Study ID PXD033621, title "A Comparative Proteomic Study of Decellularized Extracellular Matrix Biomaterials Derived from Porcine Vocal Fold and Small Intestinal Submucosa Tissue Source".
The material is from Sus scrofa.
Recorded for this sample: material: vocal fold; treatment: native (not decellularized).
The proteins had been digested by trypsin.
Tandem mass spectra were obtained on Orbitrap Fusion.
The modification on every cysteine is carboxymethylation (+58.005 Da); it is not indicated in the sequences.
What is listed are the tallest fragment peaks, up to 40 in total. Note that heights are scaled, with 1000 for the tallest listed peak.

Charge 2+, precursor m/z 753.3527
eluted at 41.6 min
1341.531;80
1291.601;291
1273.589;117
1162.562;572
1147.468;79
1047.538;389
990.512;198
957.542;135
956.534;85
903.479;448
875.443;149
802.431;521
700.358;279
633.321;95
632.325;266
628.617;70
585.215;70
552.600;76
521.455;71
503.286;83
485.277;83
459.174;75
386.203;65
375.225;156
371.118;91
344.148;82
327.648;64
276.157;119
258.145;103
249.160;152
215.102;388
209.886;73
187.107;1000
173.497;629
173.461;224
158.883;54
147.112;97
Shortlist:
1. DVEDGSTGLEQVEK (99%)
Bond coverage: 11 of 13 | Residues whose order the peaks leave open: D1-V2, G8-L9
Fragment matches: 147.112 y1; 187.107 a2; 215.102 b2; 258.145 y2-H2O; 276.157 y2; 344.148 b3; 375.225 y3; 459.174 b4; 485.277 y4-H2O; 503.286 y4; 585.215 b6-H2O; 632.325 y5; 802.431 y7; 903.479 y8; 990.512 y9; 1047.538 y10; 1162.562 y11; 1273.589 y12-H2O; 1291.601 y12